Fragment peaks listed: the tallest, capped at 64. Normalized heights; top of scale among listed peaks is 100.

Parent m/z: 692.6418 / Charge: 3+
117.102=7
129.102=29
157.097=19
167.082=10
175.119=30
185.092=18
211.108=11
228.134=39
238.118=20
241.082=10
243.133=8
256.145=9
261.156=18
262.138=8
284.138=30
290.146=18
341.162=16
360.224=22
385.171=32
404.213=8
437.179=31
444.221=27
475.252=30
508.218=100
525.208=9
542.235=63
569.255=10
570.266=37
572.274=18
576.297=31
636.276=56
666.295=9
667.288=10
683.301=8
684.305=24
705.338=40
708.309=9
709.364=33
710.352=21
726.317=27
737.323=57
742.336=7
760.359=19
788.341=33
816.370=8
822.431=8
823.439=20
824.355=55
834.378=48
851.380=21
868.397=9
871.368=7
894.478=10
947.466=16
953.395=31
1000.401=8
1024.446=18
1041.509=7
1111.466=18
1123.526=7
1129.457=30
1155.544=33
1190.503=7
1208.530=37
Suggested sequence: AAPWGSNPSPSAESTQAM(ox)DR
Estimated confidence: 0.99
Modified residues: oxidation on M18
Precursor error: +1.0 ppm
Share of listed intensity explained: 57%
Backbone bonds with an ion: 12 of 19
Organism: Homo sapiens
Measured neutral mass: 2074.904 Da
Residues the ladder does not order: A1-S6, P8-S9, S11-A12
Fragment assignments:
175.119  y1
290.146  y2
437.179  y3
508.218  y4
636.276  y5
737.323  y6
824.355  y7
953.395  y8
1111.466  y10
1208.530  y11
570.266  b6
684.305  b7
868.397  b9
1123.526  b12
444.221  y4-CH4SO
572.274  y5-CH4SO
760.359  y7-CH4SO
1190.503  y11-H2O
788.341  y15-H2O²⁺
666.295  b7-H2O
667.288  b7-NH3
157.097  int(PS-CO)
167.082  int(PS-H2O)
185.092  int(PS)
256.145  int(PW-CO)
284.138  int(PW)
341.162  int(PWG)
385.171  int(PSAE)
542.235  int(PWGSN)
569.255  int(PSPSAE)

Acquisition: The sample was taken from Homo sapiens. The digesting enzyme was trypsin. Fragmentation | HCD.